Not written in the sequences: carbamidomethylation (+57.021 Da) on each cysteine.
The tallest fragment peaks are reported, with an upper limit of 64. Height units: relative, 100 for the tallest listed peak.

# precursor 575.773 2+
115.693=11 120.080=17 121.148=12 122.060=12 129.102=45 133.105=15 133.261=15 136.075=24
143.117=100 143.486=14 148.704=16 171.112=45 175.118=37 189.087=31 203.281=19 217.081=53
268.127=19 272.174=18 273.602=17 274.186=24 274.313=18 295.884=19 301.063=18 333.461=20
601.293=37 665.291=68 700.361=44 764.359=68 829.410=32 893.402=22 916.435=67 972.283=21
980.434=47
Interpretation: GLSEVDM[Oxidation]EVR
Certainty: 0.99
Also possible: none
Calculated monoisotopic mass: 1149.5336 Da
Matched intensity: 63%
Protein match: DUF4393 domain-containing protein (Fjoh_3573, A5FDZ0)
Order taken from the database: G1-L2, D6-E8
Labelled peaks:
- y1, 175.12
- y2, 274.19
- y5, 665.29
- y6, 764.36
- y7, 893.40
- y8, 980.43
- b2, 171.11
- y5-CH4SO, 601.29
- y6-CH4SO, 700.36
- y8-CH4SO, 916.44
- a2, 143.12
- internal SE-CO, 189.09
- internal SE, 217.08

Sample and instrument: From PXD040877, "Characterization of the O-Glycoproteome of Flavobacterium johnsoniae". The sample material stems from Flavobacterium johnsoniae UW101. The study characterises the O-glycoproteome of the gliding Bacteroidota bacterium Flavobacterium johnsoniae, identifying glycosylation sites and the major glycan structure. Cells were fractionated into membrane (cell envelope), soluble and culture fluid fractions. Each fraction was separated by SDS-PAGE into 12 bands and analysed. Conditions of this sample: strain: UW101; extract: SDS-PAGE gel bands, trypsin digest. Protease for the digest: trypsin. For these measurements the instrument was Orbitrap Fusion Lumos.